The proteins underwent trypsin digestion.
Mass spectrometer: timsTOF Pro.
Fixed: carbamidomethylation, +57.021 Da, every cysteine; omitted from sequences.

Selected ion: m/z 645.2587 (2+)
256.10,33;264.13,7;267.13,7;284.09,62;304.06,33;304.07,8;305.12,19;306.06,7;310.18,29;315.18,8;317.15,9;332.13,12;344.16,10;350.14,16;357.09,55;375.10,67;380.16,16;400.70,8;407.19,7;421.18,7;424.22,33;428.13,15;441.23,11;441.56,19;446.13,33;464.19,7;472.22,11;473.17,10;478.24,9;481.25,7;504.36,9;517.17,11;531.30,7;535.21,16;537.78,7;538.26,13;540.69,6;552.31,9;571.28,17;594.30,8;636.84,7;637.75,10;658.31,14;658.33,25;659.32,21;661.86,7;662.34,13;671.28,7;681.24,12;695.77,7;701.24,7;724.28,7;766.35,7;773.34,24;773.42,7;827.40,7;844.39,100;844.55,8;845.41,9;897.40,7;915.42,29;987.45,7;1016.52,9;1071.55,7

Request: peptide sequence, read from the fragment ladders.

The precursor is at m/z 645.2587, its charge is 2+, and its neutral mass is 1288.503 Da.

The y ladder begins at 19.018 (water plus a proton) and is read from the C-terminus:
y2 310.18: +291.16 = maybe K + Y; order not shown
y3 424.22: +114.04 = N
y4 571.28: +147.06 = F
y5 658.31: +87.03 = S
y6 773.34: +115.03 = D
y7 844.39: +71.05 = A
y8 915.42: +71.03 = A
From the last y ion up to MH+: 374.09 = a stretch that the mass alone does not identify

From a start of one proton (1.007), the b ions read from the N-terminal end:
b ion 304.06: +303.05 = a stretch that the mass alone does not identify
b ion 375.10: +71.04 = A
b ion 446.13: +71.03 = A
b ion 517.17: +71.04 = A

What the steps support is (303.05 Da)AAADSFN(291.16 Da); they leave the rest open.

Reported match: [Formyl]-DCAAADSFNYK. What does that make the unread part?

[Formyl]-DC[Carbamidomethyl] weighs 303.053, for the gap of 303.05.
YK weighs 291.158, for the gap of 291.16.
Peptide mass: 1288.503 Da (calculated).

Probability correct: 90%
Identified fragments: 844.39 -> y7; 375.10 -> b3; 357.09 -> b3-H2O; 446.13 -> b4; 424.22 -> y3; 304.06 -> b2; 915.42 -> y8; 310.18 -> y2; 773.34 -> y6; 571.28 -> y4; 350.14 -> int DSF; 428.13 -> b4-H2O; 658.31 -> y5; 332.13 -> int DSF-H2O; 517.17 -> b5; 897.40 -> y8-H2O; 407.19 -> y3-NH3